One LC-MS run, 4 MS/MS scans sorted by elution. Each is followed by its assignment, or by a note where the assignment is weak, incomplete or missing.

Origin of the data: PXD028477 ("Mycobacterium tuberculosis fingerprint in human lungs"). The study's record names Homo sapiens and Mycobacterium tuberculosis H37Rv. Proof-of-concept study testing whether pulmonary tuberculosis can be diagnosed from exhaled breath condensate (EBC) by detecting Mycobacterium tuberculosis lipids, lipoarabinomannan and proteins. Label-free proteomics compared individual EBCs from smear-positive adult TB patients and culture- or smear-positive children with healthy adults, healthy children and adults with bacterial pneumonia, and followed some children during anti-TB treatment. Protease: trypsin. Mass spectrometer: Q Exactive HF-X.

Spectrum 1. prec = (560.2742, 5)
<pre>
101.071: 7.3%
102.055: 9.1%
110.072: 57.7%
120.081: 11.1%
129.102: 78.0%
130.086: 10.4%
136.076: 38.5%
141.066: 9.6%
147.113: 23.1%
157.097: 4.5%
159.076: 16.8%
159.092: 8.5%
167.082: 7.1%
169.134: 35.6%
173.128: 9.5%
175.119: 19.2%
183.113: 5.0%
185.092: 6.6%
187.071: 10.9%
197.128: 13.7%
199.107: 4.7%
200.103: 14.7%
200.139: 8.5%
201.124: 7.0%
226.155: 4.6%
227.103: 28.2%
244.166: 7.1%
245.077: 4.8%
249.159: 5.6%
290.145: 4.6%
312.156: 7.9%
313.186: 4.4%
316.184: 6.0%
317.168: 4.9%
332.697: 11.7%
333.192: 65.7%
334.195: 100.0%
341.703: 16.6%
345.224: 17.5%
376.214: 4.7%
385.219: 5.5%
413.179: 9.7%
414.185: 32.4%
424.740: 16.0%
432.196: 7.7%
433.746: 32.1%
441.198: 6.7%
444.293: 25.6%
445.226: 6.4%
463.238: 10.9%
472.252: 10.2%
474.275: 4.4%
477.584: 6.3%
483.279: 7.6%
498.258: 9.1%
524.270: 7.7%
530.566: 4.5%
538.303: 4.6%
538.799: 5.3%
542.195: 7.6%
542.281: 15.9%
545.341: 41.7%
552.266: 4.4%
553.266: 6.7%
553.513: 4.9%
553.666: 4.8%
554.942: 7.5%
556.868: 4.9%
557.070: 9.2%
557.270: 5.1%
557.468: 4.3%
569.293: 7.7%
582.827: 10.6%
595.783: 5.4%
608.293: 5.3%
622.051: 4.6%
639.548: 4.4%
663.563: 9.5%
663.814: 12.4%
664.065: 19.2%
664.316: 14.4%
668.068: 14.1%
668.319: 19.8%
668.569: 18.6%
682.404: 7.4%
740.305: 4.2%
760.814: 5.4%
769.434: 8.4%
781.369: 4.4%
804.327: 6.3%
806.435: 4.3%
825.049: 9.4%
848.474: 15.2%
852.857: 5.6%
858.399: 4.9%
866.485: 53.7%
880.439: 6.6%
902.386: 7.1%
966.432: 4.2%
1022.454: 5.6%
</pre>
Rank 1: KPVDEYKDC[Glutathione]HLAQVPSHTVVAR, probability 0.85 or something unlisted, probability 0.15
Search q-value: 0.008
Order not shown by the fragments: K1-P2, D4-E5, Y6-D8, C9-H10, A12-Q13, V20-A21
Assignments: y_1 at 175.12, y_3 at 345.22, y_4 at 444.29, y_5 at 545.34, y_6 at 682.40, y_6++ at 341.70, y_7 at 769.43, y_7++ at 385.22, y_8 at 866.49, y_8++ at 433.75, y_9++ at 483.28, y_11++ at 582.83, y_14+++ at 608.29, y_19+++ at 825.05, b_2 at 226.16, b_5 at 569.29, b_10++ at 760.81, b_14++ at 966.43, y_6-H2O++ at 332.70, y_6-NH3++ at 333.19, y_7-H2O++ at 376.21, y_8-H2O at 848.47, y_8-H2O++ at 424.74, y_9-H2O++ at 474.28, y_10-H2O++ at 538.30, y_10-NH3++ at 538.80, b_5-NH3 at 552.27, p-NH3^5 at 556.87, internal-PVD at 312.16, internal-LAQ at 313.19, internal-PVDE at 441.20, Q immonium at 101.07, E immonium at 102.06, H immonium at 110.07, Y immonium at 136.08, p-NH3^5 13C at 557.07, p-NH3^5 13C2 at 557.27, p-NH3^5 13C3 at 557.47

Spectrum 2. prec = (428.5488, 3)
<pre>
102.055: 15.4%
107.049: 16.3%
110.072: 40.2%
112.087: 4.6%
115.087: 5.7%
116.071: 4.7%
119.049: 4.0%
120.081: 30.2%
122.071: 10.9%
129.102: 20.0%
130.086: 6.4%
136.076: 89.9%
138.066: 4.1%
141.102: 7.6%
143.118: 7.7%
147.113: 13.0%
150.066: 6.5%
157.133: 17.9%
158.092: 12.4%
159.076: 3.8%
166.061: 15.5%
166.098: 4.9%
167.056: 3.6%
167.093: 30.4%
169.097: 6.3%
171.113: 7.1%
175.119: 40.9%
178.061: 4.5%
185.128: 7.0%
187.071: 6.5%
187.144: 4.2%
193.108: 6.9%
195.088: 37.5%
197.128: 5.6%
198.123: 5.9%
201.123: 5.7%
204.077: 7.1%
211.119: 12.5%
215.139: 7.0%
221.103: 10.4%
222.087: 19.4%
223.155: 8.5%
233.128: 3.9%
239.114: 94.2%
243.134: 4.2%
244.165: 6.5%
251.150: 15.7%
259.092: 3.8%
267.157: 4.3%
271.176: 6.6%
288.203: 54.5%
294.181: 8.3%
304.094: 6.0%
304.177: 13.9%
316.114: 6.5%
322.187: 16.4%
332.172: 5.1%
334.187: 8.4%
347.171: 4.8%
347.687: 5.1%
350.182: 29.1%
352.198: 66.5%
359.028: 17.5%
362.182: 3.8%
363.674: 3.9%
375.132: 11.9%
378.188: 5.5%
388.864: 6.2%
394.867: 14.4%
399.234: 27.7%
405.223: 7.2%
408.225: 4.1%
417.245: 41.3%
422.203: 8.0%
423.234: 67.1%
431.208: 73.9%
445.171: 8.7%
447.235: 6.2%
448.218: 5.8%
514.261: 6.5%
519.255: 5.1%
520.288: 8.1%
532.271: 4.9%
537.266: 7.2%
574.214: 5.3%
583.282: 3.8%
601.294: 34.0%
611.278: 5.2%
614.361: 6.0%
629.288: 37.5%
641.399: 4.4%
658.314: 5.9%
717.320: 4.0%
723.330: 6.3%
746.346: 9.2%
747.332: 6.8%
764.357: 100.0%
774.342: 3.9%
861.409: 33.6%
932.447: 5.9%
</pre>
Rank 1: THLAPYS[Dehydrated]DELR, probability 0.55 or THLAPYSD[Dehydrated]ELR, probability 0.30
Same sequence; the site is what is uncertain.
Assignments (top candidate): y_1 at 175.12, y_2 at 288.20, y_3 at 417.25, y_4 at 532.27, y_5 at 601.29, y_6 at 764.36, y_7 at 861.41, y_7++ at 431.21, y_8 at 932.45, y_10+++ at 394.87, b_2 at 239.11, b_3 at 352.20, b_4 at 423.23, b_5 at 520.29, y_1-NH3 at 158.09, y_2-NH3 at 271.18, y_3-H2O at 399.23, y_4-H2O at 514.26, y_5-H2O at 583.28, y_6-H2O at 746.35, y_6-NH3 at 747.33, y_7-H2O++ at 422.20, b_2-H2O at 221.10, b_3-H2O at 334.19, b_4-H2O at 405.22, a_2 at 211.12, internal-AP-CO at 141.10, internal-LA-CO at 157.13, internal-AP at 169.10, internal-LA at 185.13, internal-EL-CO at 215.14, internal-HL-CO at 223.16, internal-EL at 243.13, internal-HL at 251.15, internal-HLA at 322.19, internal-PYS[Dehydrated]D at 445.17, internal-PYS[Dehydrated]DE at 574.21, E immonium at 102.06, H immonium at 110.07, R-NH3 immonium at 112.09, Y immonium at 136.08

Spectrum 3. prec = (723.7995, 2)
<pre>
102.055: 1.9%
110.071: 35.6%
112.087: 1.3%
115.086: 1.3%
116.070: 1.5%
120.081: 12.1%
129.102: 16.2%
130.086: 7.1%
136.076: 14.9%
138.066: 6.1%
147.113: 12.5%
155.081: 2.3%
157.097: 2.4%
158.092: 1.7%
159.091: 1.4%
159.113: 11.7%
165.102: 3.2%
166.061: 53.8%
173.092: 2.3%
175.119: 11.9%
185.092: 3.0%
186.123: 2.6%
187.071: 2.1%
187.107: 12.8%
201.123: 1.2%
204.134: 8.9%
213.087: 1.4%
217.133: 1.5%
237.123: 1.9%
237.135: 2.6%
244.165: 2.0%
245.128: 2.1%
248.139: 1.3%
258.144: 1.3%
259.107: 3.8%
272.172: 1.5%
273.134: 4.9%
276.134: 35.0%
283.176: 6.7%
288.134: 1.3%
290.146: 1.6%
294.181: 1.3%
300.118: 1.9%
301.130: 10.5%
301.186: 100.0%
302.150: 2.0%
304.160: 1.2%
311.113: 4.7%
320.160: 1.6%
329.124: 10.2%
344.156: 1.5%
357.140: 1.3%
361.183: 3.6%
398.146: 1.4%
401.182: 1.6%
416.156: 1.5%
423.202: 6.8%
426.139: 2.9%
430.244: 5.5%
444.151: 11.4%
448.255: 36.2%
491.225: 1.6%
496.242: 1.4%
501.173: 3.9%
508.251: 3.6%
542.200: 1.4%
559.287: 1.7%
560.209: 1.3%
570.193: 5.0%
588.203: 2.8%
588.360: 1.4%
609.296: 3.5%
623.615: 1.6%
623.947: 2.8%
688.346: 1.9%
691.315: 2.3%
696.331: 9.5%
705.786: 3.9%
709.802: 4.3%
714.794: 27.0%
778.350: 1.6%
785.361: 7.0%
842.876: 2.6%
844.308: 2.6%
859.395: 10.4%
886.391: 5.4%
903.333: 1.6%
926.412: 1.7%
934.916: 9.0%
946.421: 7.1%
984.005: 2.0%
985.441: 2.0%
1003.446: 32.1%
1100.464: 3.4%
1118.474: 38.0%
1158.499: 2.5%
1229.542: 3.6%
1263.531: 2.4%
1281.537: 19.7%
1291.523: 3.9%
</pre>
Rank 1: [Formyl]-HYDGSYSTFGER, probability 0.90
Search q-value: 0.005
Order not shown by the fragments: none
Assignments: y_1 at 175.12, y_2 at 304.16, y_3 at 361.18, y_4 at 508.25, y_5 at 609.30, y_6 at 696.33, y_7 at 859.40, y_8 at 946.42, y_9 at 1003.45, y_10 at 1118.47, y_11 at 1281.54, b_1 at 166.06, b_2 at 329.12, b_3 at 444.15, b_4 at 501.17, b_5 at 588.20, y_1-NH3 at 158.09, y_3-NH3 at 344.16, y_4-NH3 at 491.23, y_9-H2O at 985.44, y_10-H2O at 1100.46, y_11-H2O at 1263.53, b_2-H2O at 311.11, b_3-H2O at 426.14, b_5-H2O at 570.19, a_1 at 138.07, a_2 at 301.13, a_3 at 416.16, a_5 at 560.21, p-H2O++ at 714.79, internal-GE at 187.07, E immonium at 102.06, H immonium at 110.07, R-NH3 immonium at 112.09, F immonium at 120.08, Y immonium at 136.08

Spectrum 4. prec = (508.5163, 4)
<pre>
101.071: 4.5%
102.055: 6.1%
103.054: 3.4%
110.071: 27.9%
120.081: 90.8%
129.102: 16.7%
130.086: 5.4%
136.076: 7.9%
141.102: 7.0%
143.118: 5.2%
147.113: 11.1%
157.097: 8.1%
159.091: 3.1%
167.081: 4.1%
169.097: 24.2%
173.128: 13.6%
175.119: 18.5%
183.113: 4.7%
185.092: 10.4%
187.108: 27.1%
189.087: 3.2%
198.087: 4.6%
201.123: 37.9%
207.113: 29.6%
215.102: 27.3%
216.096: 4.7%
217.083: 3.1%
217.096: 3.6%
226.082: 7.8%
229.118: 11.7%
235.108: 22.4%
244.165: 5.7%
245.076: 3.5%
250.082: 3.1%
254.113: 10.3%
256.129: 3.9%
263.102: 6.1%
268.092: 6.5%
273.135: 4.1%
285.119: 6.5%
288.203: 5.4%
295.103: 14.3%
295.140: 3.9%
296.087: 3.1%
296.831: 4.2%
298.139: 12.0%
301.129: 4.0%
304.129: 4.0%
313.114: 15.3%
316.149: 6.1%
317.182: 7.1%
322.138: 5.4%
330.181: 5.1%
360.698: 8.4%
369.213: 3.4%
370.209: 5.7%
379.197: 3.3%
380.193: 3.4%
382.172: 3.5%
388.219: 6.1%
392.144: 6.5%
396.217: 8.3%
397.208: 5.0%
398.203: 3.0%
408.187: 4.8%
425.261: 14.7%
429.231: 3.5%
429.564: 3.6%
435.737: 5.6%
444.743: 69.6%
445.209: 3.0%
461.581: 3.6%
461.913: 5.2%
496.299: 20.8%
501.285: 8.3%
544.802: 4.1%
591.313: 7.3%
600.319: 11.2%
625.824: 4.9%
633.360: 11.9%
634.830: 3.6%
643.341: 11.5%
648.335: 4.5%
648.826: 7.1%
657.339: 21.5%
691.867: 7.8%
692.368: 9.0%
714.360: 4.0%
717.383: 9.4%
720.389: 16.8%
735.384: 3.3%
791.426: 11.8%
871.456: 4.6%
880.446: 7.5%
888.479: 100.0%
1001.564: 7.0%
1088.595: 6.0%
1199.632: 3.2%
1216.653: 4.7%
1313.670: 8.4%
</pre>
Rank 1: no reliable match